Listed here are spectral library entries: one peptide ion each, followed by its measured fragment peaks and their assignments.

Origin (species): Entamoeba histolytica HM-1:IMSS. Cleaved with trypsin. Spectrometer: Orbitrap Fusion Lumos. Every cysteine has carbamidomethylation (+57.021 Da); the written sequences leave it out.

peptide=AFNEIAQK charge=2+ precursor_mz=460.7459
97.632 [1], 101.071 [7] immonium Q, 101.108 [2] immonium K, 102.055 [4] immonium E, 114.102 [1], 120.081 [100] immonium F, 129.066 [2], 129.102 [21] y1-H2O,
129.108 [2], 130.086 [10] y1-NH3, 136.075 [5], 147.113 [20] y1, 147.120 [1], 155.082 [3], 157.133 [1] int(IA-CO), 167.056 [1],
169.134 [1], 171.149 [3], 173.128 [2], 175.119 [5], 183.076 [3], 185.092 [1], 185.128 [1] int(IA), 191.118 [94] a2,
197.129 [2], 199.145 [1], 200.103 [5] int(AQ), 201.123 [5], 215.139 [4] int(EI-CO), 216.098 [3] int(NE-CO), 219.113 [18] b2, 221.145 [2],
226.082 [2] int(NE-H2O), 229.118 [3], 234.144 [1], 239.152 [1], 240.135 [3], 243.134 [1] int(EI), 244.093 [17] int(NE), 244.213 [9],
246.181 [3], 251.102 [2], 257.161 [7] y2-H2O, 258.145 [11] y2-NH3, 258.160 [1], 262.119 [5] int(FN), 275.171 [11] y2, 289.162 [2],
296.197 [1], 300.203 [5], 311.136 [1], 311.171 [2], 312.156 [2], 313.187 [2] int(IAQ), 314.170 [1] int(EIA), 322.140 [1],
323.124 [1], 329.182 [3] y3-NH3, 333.156 [2] b3, 334.186 [1], 334.666 [1], 339.167 [1] int(NEI-H2O), 340.150 [2], 346.208 [29] y3,
356.703 [2], 357.177 [15] int(NEI), 360.168 [2], 374.137 [1], 388.218 [1], 391.163 [3] int(FNE), 411.189 [1], 416.715 [1] y7-NH3^2+,
428.212 [6] int(NEIA), 436.229 [2], 437.234 [2], 442.268 [2] y4-NH3, 442.304 [3], 443.188 [1], 445.173 [1] b4-NH3, 514.299 [2],
530.261 [2], 553.298 [1], 570.326 [5] y5-H2O, 588.335 [13] y5, 608.279 [2], 609.283 [4], 632.799 [1], 650.308 [1],
667.451 [1], 668.326 [1], 685.352 [13] y6-NH3, 702.376 [55] y6, 703.450 [2], 713.342 [3], 719.355 [1], 720.310 [1],
721.351 [4], 832.416 [3] y7-NH3, 849.441 [6] y7, 860.411 [2]
Confidence in the match: 99%